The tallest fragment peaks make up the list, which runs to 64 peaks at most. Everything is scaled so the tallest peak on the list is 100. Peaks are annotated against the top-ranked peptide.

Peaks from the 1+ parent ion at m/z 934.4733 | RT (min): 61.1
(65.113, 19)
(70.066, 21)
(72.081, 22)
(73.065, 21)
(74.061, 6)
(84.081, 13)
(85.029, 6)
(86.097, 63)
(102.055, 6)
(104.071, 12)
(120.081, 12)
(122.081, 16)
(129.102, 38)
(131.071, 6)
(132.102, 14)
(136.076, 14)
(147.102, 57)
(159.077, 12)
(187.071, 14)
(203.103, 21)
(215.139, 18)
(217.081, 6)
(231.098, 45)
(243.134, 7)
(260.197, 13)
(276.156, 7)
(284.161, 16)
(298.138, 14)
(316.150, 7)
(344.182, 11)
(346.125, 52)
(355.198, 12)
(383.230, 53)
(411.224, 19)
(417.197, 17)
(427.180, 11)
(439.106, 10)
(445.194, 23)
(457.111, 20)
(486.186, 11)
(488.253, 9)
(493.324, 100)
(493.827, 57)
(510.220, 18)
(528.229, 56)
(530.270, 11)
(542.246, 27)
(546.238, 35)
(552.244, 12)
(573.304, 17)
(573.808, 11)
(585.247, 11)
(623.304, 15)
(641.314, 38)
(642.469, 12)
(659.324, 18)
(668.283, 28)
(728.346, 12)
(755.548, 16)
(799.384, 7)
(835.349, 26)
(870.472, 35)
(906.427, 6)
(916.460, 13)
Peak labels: {"y3 +SAV": 276.16, "b2 +TE": 231.10, "b3 +D": 346.13, "b4 +V": 445.19, "b5 +T": 546.24, "b6 +I": 659.32, "b4-18": 427.18, "b5-18": 528.23, "b6-18": 641.31, "b7-18": 728.35, "b8-18": 799.38, "a1": 74.06, "a2": 203.10, "a4": 417.20, "prec-18": 916.46, "int(DVT-18)": 298.14, "int(DVT)": 316.15, "immonium V": 72.08, "immonium L/I": 86.10, "immonium E": 102.06}
Rank 1: TEDVTISAV (confidence 99%)
Modified residues: none | Error: +0.6 ppm | Explained intensity: 35% | Bond coverage: 5 of 8 | Organism: Homo sapiens | Order not shown by the fragments: T1-E2, S7-V9

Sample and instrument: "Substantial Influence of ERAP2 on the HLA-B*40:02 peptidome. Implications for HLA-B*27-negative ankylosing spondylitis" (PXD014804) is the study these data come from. The origin of the sample is Homo sapiens. Sample details: strain: HMy2.C1R transfected with HLA-B*40:02; material: B lymphoblastoid cells; extract: HLA class I-bound peptides (W6/32 immunoaffinity, acid elution). These are peptides measured without any protease digest. Instrument and fragmentation method: Q Exactive, HCD.